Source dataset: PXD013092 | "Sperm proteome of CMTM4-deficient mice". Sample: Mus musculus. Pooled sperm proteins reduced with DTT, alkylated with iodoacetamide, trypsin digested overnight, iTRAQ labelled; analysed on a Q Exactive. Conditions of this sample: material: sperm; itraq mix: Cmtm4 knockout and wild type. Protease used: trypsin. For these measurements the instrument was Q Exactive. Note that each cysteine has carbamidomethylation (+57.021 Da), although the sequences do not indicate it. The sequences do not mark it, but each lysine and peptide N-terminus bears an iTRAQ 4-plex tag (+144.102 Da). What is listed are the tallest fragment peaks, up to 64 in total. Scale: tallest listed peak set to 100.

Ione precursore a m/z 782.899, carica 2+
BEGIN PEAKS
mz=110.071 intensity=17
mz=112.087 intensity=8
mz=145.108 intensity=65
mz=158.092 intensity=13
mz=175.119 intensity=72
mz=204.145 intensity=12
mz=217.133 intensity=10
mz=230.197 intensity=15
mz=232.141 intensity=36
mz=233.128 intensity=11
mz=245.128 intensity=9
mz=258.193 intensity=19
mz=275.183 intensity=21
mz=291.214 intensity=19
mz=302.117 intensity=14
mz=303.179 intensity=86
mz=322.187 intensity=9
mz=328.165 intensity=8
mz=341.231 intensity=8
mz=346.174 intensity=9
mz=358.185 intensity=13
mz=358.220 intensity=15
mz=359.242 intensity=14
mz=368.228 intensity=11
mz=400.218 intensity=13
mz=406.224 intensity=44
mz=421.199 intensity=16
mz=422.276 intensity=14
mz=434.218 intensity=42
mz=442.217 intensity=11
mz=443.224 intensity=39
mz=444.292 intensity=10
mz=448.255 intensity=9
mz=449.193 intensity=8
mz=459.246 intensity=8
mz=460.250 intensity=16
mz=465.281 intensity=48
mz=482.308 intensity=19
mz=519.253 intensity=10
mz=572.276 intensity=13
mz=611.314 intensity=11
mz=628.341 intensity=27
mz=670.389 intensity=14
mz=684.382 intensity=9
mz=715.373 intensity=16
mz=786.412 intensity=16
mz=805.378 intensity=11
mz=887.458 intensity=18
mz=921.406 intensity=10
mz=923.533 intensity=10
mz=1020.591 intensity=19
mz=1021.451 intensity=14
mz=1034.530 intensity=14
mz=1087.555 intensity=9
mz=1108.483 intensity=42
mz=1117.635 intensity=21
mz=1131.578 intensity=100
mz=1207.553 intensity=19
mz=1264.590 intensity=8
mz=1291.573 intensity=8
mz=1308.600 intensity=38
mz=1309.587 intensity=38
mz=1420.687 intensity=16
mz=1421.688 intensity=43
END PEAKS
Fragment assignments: 1131.578 is y11 | 303.179 is b2 | 175.119 is y1 | 145.108 is intact tag | 406.224 is a3 | 434.218 is b3 | 443.224 is y4-NH3 | 232.141 is b1 | 628.341 is y6 | 275.183 is a2 | 887.458 is y9 | 715.373 is y7 | 460.250 is y4 | 786.412 is y8 | 158.092 is y1-NH3 | 204.145 is a1 | 611.314 is y6-NH3 | 217.133 is int PF-CO | 346.174 is y3-NH3 | 245.128 is int PF | 112.087 is Imm-R-NH3
Top candidate: SAMPFTASPAPSTR
P(correct): 0.99
Lower-ranked matches: none
Share of listed intensity explained: 49%
Backbone bonds with an ion: 9 of 13
Protein match: PDZ and LIM domain protein 1 (Pdlim1, O70400)
Location: 123-136
Taxon: Mus musculus
Residues the ladder does not order: P4-F5, P9-A10, P11-T13